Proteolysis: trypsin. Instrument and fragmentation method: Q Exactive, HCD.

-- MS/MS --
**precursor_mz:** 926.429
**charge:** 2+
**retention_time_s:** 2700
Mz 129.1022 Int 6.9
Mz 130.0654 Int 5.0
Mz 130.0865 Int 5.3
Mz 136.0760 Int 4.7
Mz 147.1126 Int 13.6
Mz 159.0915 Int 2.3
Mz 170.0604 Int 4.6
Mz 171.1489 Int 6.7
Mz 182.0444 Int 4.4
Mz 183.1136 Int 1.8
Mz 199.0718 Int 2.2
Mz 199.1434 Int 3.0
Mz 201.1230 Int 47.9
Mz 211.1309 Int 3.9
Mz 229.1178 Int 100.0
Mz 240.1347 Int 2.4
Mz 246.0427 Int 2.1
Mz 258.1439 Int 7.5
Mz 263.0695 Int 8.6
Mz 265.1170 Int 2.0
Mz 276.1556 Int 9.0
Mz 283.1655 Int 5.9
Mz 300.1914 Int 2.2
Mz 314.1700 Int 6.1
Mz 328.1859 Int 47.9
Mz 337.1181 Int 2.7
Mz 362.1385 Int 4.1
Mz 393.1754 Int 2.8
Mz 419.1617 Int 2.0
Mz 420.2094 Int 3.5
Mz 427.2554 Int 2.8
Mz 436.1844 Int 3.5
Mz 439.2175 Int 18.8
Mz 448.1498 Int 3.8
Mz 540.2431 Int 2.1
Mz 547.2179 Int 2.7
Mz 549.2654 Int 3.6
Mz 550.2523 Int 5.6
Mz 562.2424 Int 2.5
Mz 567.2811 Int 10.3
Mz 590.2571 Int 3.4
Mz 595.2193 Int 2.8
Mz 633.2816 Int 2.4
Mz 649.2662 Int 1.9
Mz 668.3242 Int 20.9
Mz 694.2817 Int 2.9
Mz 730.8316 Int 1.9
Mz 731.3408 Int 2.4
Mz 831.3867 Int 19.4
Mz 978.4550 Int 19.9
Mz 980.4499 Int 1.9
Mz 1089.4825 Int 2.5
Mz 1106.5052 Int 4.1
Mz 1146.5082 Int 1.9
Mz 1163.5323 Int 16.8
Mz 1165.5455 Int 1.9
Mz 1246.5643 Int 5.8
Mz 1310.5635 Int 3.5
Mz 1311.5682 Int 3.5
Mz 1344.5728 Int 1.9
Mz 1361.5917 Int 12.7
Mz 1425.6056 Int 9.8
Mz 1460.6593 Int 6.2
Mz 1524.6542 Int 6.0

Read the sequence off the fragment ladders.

The uncharged mass of the precursor at m/z 926.429 (2+) is 1850.843 Da.

y ladder, starting at 19.018 for water plus a proton, read from the C-terminus:
y1 147.1126: +128.0948 = K
y2 276.1556: +129.0430 = E
y3 439.2175: +163.0619 = Y
y4 567.2811: +128.0636 = Q
y5 668.3242: +101.0431 = T
y6 831.3867: +163.0625 = Y
y7 978.4550: +147.0683 = F
y8 1106.5052: +128.0502 = Q
y9 1163.5323: +57.0271 = G
y10 1310.5635: +147.0312 = M(+15.99)
y11 1425.6056: +115.0421 = D
y12 1524.6542: +99.0486 = V
Last y ion to MH+: 327.20 = a gap of unknown composition

b-ion series, N-terminus onward, starting at 1.007 (a proton):
b2 229.1178: +228.1105 = a mass that would fit D + L/I, or E + V, or M + P
b3 328.1859: +99.0681 = V
b4 427.2554: +99.0695 = V

These singly charged ions give only part of the sequence: [228.1105 Da]VVDM[+15.9949]GQFYTQYEK.

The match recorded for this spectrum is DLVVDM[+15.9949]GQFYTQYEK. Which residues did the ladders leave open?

DL weighs 228.111, for the gap of 228.1105.
Calculated mass 1850.840 Da; observed 1850.843 Da.

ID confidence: 99%
Fragment annotation:
147.1126	y1
276.1556	y2
439.2175	y3
567.2811	y4
668.3242	y5
831.3867	y6
978.4550	y7
1106.5052	y8
1163.5323	y9
1310.5635	y10
1425.6056	y11
1524.6542	y12
229.1178	b2
328.1859	b3
427.2554	b4
129.1022	y1-H2O
130.0865	y1-NH3
258.1439	y2-H2O
549.2654	y4-H2O
550.2523	y4-NH3
1089.4825	y8-NH3
1146.5082	y9-NH3
1246.5643	y10-CH4SO
1361.5917	y11-CH4SO
1460.6593	y12-CH4SO
201.1230	a2
300.1914	a3
171.1489	internal VV-CO
199.1434	internal VV
263.0695	internal DM[+15.9949]
265.1170	internal YT
314.1700	internal VVD
362.1385	internal VDM[+15.9949]
393.1754	internal YTQ
419.1617	internal VDM[+15.9949]G
448.1498	internal DM[+15.9949]GQ
540.2431	internal QFYT
136.0760	imm(Y)
1311.5682	y10 M+1